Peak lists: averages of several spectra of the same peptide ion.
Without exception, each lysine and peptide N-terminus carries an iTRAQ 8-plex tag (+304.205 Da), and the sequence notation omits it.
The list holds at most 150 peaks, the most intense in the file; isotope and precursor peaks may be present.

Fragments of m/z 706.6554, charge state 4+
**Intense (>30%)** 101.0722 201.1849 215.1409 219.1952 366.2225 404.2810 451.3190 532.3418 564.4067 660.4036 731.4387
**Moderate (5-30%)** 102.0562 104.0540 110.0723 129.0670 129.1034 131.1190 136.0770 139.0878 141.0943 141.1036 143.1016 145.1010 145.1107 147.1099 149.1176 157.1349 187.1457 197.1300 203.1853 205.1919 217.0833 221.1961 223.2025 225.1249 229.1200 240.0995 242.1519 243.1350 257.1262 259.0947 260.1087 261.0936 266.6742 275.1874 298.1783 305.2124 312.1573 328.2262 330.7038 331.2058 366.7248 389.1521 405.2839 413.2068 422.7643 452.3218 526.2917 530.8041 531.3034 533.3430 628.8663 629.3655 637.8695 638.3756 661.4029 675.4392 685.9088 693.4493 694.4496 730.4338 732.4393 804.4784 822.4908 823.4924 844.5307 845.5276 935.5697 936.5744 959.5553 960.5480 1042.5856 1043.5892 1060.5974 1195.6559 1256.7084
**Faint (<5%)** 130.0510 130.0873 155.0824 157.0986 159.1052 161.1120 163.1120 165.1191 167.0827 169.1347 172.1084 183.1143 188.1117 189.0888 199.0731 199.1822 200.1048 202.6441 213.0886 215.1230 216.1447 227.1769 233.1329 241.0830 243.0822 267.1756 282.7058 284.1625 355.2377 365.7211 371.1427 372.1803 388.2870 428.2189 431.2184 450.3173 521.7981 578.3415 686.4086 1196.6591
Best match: VQQAIDTITLLQMEIEELK, 99%
Calculated monoisotopic mass: 2822.5925 Da; Matched intensity: 47%
Marked peaks: y1 at 451.3190, y2 at 564.4067, y2++ at 282.7058, y3 at 693.4493, y4 at 822.4908, y5 at 935.5697, y7 at 1195.6559, b1 at 404.2810, b2 at 532.3418, b3 at 660.4036, b4 at 731.4387, b5 at 844.5307, b6 at 959.5553, b7 at 1060.5974, y3-H2O at 675.4392, y4-H2O at 804.4784, b7-H2O at 1042.5856, b9-H2O at 1256.7084, ITL internal at 328.2262, LLQ internal at 355.2377, QME-H2O internal at 371.1427, EIE internal at 372.1803, QME internal at 389.1521, QAID internal at 428.2189, DTIT internal at 431.2184, Q immonium at 101.0722, E immonium at 102.0562, M immonium at 104.0540, cleaved tag at 305.2124, b1 isotope at 405.2839, y1 isotope at 452.3218, b2 isotope at 533.3430, b3 isotope at 661.4029, y3 isotope at 694.4496, b4 isotope at 732.4393, y4 isotope at 823.4924, b5 isotope at 845.5276, y5 isotope at 936.5744, b6 isotope at 960.5480, b7-H2O isotope at 1043.5892, y7 isotope at 1196.6591

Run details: Biological source: Escherichia coli. Note that fragmentation was by HCD.